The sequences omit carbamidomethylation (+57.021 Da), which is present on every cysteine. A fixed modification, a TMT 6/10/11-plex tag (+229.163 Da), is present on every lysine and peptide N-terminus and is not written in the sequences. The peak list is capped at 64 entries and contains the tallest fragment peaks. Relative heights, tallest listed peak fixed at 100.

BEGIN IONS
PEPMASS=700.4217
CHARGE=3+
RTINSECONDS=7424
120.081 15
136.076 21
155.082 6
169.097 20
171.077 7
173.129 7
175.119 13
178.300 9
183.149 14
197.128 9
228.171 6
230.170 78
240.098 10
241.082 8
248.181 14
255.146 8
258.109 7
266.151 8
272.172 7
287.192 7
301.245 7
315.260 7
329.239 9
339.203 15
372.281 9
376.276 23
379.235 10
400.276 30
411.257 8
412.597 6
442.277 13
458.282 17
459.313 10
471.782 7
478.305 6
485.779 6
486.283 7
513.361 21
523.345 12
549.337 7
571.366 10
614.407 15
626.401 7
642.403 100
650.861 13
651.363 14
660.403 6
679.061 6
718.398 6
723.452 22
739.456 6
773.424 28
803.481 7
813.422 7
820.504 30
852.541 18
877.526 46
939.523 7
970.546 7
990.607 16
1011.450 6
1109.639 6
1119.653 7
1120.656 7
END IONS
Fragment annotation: {"y1 +R": 175.119, "y2 +P": 272.172, "y4 +VA": 442.277, "y6 +AL": 626.401, "y7 +P": 723.452, "y8 +P": 820.504, "y9 +G": 877.526, "y10 +L": 990.607, "y11 +E": 1119.653, "b1 +G": 287.192, "b2 +I": 400.276, "b3 +L": 513.361, "b4 +E": 642.403, "b5 +P": 739.456, "b6 +L": 852.541, "b8 +QE": 1109.639, "y2-NH3": 255.146, "y8-NH3": 803.481, "a2": 372.281, "a4": 614.407, "GP internal": 155.082, "PA internal": 169.097, "QE-H2O internal": 240.098, "QE internal": 258.109, "PPA internal": 266.151, "PLQ internal": 339.203, "PPAL internal": 379.235, "PPALV internal": 478.305, "PPALVA internal": 549.337, "tag ion": 230.170, "y11 iso1": 1120.656}
Peptide call: GILEPLQELGPPALVAPR
Confidence in the match: 99%
Modified residues: only the fixed ones
Monoisotopic mass: 2098.2353 Da
Share of listed intensity explained: 63%
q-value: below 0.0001
Protein match: Leucine-rich repeat LGI family member 4 (Lgi4, Q8K1S1)
Protein's organism: Mus musculus

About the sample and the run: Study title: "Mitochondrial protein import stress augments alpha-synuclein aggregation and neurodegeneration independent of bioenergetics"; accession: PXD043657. The biological source of the sample is Mus musculus. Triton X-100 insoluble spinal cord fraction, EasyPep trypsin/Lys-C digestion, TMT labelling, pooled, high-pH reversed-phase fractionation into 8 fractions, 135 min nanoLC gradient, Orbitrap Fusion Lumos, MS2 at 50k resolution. Experimental condition: material: spinal cord, Triton X-100 insoluble fraction; extract: 0.5% Triton X-100 insoluble fraction. Protein digestion was performed with trypsin. MS used: Orbitrap Fusion Lumos.